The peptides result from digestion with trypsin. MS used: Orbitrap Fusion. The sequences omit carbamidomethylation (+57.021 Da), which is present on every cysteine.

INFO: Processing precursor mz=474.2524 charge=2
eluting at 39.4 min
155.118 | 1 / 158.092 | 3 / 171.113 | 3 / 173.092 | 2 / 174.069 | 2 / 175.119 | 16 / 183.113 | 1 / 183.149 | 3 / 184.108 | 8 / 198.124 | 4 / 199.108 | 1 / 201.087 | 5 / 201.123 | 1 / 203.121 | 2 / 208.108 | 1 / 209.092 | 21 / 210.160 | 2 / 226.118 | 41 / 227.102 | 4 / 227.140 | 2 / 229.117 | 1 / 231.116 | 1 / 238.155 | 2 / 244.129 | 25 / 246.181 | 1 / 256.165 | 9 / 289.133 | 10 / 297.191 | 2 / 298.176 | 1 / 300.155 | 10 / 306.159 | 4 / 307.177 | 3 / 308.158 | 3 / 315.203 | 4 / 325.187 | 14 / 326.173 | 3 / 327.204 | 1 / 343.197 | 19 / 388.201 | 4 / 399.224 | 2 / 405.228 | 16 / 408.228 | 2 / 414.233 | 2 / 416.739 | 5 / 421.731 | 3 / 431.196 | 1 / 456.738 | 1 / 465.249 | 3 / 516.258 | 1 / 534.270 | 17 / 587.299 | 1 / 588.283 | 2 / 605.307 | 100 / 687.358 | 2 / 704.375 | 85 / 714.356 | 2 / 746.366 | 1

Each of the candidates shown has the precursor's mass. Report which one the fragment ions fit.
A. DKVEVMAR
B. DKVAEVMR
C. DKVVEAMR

DKVAEVMR, listed as B.

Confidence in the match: high, 99%
Assigned peaks: 605.307 y5; 704.375 y6; 226.118 b2-H2O; 244.129 b2; 343.197 b3; 534.270 y4; 175.119 y1; 405.228 y3; 325.187 b3-H2O; 300.155 VAE internal; 289.133 y2-NH3; 416.739 y7^2+; 201.087 AE internal; 227.102 b2-NH3; 388.201 y3-NH3; 315.203 a3; 306.159 y2; 158.092 y1-NH3; 171.113 VA internal; 326.173 b3-NH3; 465.249 precursor-H2O^2+; 588.283 y5-NH3; 408.228 y7-NH3^2+; 399.224 VAEV internal; 173.092 AE-CO internal; 414.233 b4; 203.121 VM-CO internal; 201.123 EV-CO internal; 516.258 y4-H2O; 199.108 b4-NH3^2+; 231.116 VM internal; 229.117 EV internal; 587.299 y5-H2O; 431.196 AEVM internal